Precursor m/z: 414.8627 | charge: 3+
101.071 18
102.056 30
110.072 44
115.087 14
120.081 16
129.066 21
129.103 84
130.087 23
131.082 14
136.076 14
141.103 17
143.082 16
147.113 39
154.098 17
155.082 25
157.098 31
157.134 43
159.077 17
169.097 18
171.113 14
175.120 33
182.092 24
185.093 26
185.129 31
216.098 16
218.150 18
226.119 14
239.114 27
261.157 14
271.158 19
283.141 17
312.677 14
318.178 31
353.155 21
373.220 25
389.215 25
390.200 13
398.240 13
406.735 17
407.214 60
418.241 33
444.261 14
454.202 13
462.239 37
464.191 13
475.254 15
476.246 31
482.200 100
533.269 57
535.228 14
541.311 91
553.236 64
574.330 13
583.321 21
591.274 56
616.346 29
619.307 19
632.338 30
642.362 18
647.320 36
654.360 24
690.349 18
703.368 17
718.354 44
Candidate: HTNEAVDSAGNK
Match confidence: 99%
Competing matches: n/a
Mods: none | Molecular formula: C49H79N17O21 | Error: +2.1 ppm | Bonds covered: 10 of 11 | From protein: Uncharacterized protein (D9Q98_001400, A0A9D4TZZ6) | Location: 153-164 | Neutral mass: 1241.566 Da
Annotated peaks:
ion	m/z
immonium E	102.056
immonium H	110.072
y1-H2O	129.103
y1-NH3	130.087
y2^2	131.082
y1	147.113
int SAG	216.098
b2	239.114
y2	261.157
y3	318.178
b3	353.155
y4	389.215
b9-H2O^2	454.202
b4-H2O	464.191
y5	476.246
b4	482.200
b5-H2O	535.228
b5	553.236
y6	591.274
y7	690.349

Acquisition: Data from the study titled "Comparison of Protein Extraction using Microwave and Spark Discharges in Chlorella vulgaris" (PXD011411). Sample species: Chlorella vulgaris. Sample conditions: material: whole cells; treatment: spark discharge; extract: pellet; time: directly processed. Digestion: trypsin. The peptide ions were fragmented by HCD; the mass spectrometer was Q Exactive.